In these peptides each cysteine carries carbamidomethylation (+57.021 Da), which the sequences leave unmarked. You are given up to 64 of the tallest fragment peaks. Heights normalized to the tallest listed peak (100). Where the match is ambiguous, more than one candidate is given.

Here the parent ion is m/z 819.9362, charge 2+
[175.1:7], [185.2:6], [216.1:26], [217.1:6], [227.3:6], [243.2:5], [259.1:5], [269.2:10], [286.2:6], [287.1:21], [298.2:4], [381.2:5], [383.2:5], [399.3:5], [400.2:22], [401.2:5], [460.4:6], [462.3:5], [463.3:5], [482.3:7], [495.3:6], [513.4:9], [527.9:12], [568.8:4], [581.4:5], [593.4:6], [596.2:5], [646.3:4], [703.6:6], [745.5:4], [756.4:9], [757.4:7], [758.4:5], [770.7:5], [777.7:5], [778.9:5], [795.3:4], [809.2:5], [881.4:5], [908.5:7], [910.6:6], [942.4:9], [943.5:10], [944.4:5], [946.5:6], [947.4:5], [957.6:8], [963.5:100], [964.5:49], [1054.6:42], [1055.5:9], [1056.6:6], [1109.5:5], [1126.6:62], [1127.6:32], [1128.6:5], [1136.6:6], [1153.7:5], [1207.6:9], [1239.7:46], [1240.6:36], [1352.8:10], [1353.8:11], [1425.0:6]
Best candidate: NTAILYPYGWTAIR 0.99
Mods: none | Chemical formula: C78H115N19O20 | Monoisotopic mass: 1637.8566 Da | Mass error: +0.8 ppm | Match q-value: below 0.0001 | Precursor neutral mass: 1637.858 Da | Order not shown by the fragments: N1-T2, P7-G9, T11-I13
Annotation: y1 175.1, b2 216.1, a3 259.1, b3-H2O 269.2, b3 287.1, b4-NH3 383.2, b4 400.2, b4 isotope 401.2, y4 460.4, y8^2 482.3, b5-H2O 495.3, b5 513.4, y5 646.3, a7 745.5, b7-NH3 756.4, a8 908.5, y8-NH3 946.5, y8 963.5, y8 isotope 964.5, y9-NH3 1109.5, y9 1126.6, y9 isotope 1127.6, y10 1239.7, y10 isotope 1240.6, y11 1352.8, y11 isotope 1353.8

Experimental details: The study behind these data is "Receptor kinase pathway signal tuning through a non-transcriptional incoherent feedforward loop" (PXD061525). Species sampled: Arabidopsis thaliana. The sample: treatment: CLE45 peptide; material: roots; dose: 20 nM; time: 3 h treatment; extract: anti-GFP immunoprecipitate, gel lane 15-250 kDa. Peptides were produced with trypsin as the protease. Measurements were performed with Orbitrap Fusion as the instrument. Low-resolution MS/MS; allow 0.5 m/z on fragment masses.